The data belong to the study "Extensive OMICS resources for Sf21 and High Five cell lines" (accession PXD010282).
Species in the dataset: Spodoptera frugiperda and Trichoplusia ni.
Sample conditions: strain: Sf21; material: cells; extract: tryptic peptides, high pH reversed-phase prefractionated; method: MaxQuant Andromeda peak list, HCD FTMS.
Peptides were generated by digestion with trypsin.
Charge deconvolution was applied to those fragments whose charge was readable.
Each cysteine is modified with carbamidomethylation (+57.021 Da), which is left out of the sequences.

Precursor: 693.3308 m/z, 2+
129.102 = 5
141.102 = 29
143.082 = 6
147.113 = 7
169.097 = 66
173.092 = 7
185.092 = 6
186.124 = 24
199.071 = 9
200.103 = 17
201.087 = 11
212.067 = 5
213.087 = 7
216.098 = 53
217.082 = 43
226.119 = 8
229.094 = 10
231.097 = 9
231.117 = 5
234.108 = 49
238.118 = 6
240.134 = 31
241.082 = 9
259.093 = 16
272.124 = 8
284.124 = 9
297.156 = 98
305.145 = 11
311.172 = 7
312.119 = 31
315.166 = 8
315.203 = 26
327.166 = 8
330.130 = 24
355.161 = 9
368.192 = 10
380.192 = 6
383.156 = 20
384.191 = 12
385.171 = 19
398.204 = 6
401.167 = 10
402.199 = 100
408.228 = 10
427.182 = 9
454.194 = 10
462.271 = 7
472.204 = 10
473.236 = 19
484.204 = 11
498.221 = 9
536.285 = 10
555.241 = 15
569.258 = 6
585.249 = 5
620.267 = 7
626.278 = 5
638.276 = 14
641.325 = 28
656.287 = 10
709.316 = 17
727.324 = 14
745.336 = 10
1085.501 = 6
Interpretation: EEAAATTAPAAPAQS [near certain]
Elemental formula: C57H92N16O24 | Intensity explained: 76% | Protein's organism: Spodoptera frugiperda | Precursor neutral mass: 1384.647 Da
Ion assignments:
234.108 y2
305.145 y3
402.199 y4
473.236 y5
641.325 y7
259.093 b2
330.130 b3
401.167 b4
472.204 b5
745.336 b8
216.098 y2-H2O
217.082 y2-NH3
384.191 y4-H2O
385.171 y4-NH3
241.082 b2-H2O
312.119 b3-H2O
383.156 b4-H2O
454.194 b5-H2O
555.241 b6-H2O
656.287 b7-H2O
727.324 b8-H2O
231.097 a2
141.102 internal-AP-CO
143.082 internal-AA
169.097 internal-AP
173.092 internal-AT
200.103 internal-AQ
201.087 internal-EA
240.134 internal-APA
272.124 internal-EAA
297.156 internal-PAQ
311.172 internal-APAA
315.166 internal-AAAT
368.192 internal-APAQ
536.285 internal-PAAPAQ